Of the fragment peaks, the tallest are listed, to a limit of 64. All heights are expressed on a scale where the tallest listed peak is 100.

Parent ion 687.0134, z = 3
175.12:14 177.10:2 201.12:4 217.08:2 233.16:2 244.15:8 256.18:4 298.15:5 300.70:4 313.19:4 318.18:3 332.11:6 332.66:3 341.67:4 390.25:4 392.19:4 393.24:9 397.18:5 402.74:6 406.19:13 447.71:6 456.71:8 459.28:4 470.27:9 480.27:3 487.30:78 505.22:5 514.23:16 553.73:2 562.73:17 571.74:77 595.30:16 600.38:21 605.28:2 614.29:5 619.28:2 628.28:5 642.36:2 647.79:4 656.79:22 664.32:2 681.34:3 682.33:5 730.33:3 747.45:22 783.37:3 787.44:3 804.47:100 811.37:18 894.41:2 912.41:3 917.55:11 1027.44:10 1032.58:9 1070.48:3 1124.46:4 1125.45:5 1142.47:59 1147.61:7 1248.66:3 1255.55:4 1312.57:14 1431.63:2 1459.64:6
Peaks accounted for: 804.47 = y7; 487.30 = y4; 571.74 = b10²⁺; 1142.47 = b10; 656.79 = b12²⁺; 747.45 = y6; 600.38 = y5; 811.37 = b7; 562.73 = b10-H2O²⁺; 514.23 = b9²⁺; 595.30 = b5; 1312.57 = b12; 175.12 = y1; 406.19 = b7²⁺; 917.55 = y8; 1027.44 = b9; 470.27 = y4-NH3; 393.24 = b3; 1032.58 = y9; 456.71 = b8²⁺; 244.15 = y4²⁺; 1147.61 = y10; 402.74 = y7²⁺; 332.11 = internal DSE; 447.71 = b8-H2O²⁺; 1459.64 = b13; 505.22 = b9-H2O²⁺; 1125.45 = b10-NH3; 682.33 = b6; 397.18 = b7-H2O²⁺; 298.15 = b5²⁺; 628.28 = b11²⁺; 341.67 = b6²⁺; 647.79 = b12-H2O²⁺; 313.19 = internal PSK; 1124.46 = b10-H2O; 390.25 = y3; 256.18 = b2; 1255.55 = b11; 459.28 = y8²⁺; 300.70 = y5²⁺; 332.66 = b6-H2O²⁺; 912.41 = b8; 787.44 = y7-NH3; 318.18 = internal IGF; 1248.66 = y11; 480.27 = b4; 730.33 = b13²⁺; 783.37 = a7; 681.34 = precursor-NH3³⁺; 217.08 = internal SE; 619.28 = b11-H2O²⁺; 664.32 = b6-H2O; 894.41 = b8-H2O
Peptide call: RVHSDSETDDIGFIPSKR [near certain]
Precursor error: +2.6 ppm
Share of listed intensity explained: 96%
Protein match: Disks large homolog 4 (Dlg4, Q62108)
Residues the ladder does not order: R1-V2, S16-K17

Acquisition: The sample material stems from Mus musculus. Recorded for this sample: strain: C57; material: sensorimotor cortex homogenate; treatment: alpha-synuclein preformed fibrils; time: 3 months post-injection; extract: phosphopeptide enrichment (PolyMAC). The peptides come from proteins digested with trypsin. Fragment spectra were generated by HCD and measured on Orbitrap Fusion Lumos.